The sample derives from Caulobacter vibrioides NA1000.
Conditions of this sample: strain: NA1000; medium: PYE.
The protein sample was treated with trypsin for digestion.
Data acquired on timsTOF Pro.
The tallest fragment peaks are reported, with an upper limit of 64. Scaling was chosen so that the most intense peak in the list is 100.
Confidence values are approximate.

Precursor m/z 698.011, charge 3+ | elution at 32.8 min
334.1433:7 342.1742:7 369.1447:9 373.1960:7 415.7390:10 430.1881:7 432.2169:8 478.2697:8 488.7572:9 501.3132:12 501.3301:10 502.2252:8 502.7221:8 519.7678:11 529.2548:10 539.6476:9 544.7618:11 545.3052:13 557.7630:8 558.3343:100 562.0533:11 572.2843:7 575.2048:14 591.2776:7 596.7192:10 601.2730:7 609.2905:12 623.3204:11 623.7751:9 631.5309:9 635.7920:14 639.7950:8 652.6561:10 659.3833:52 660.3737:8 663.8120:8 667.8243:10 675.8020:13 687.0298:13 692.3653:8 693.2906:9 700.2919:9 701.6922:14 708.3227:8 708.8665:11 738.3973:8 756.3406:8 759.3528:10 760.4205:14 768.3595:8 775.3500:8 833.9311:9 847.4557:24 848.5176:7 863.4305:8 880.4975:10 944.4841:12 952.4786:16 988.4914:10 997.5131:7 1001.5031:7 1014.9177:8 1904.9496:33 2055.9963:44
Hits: {"TSYGTLHDQLQ[Deamidated]STTGGVLGR": 0.75, "TSYGTLHDQ[Deamidated]LQSTTGGVLGR": 0.15}
The fragments leave the site open.
Annotation, assuming the first: b3-H2O (334.1433); y10++ (488.7572); y5 (501.3132); b9++ (502.2252); b9++ 13C (502.7221); y11++ (545.3052); y6 (558.3343); y7 (659.3833); b13-H2O++ (708.3227); y8 (760.4205); y16-NH3++ (833.9311); y9 (847.4557); y18++ (952.4786)